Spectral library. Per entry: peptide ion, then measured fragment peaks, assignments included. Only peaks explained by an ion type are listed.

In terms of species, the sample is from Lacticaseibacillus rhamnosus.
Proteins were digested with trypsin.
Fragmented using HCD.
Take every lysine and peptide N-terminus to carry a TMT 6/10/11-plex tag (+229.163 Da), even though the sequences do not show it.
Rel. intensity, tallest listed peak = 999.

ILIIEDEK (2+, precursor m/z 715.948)
```text
230.170: 999 cleaved tag
315.260: 218 a1
343.255: 367 b1
376.276: 723 y1
456.338: 505 b2
505.319: 413 y2
569.425: 389 b3
749.390: 247 y4
862.472: 391 y5
926.570: 263 b6
975.560: 511 y6
1088.641: 338 y7
```
Probability: 0.99

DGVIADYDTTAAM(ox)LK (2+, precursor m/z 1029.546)
```text
230.170: 138 cleaved tag
345.198: 100 b1
376.276: 106 y1
402.219: 47 b2
473.292: 72 a3
489.361: 56 y2
501.287: 177 b3
572.396: 37 y3-CH4SO
614.370: 118 b4
643.436: 37 y4-CH4SO
685.407: 59 b5
714.468: 29 y5-CH4SO
800.435: 191 b6
916.569: 69 y7-CH4SO
963.504: 55 b7
980.564: 28 y7
997.547: 642 parent-CH4SO^2
998.048: 999 parent-CH4SO^2 M+1
1031.592: 29 y8-CH4SO
1078.528: 78 b8
1194.656: 46 y9-CH4SO
1195.658: 47 y9-CH4SO M+1
1380.722: 44 y11-CH4SO
1493.800: 47 y12-CH4SO
```
Probability: 0.99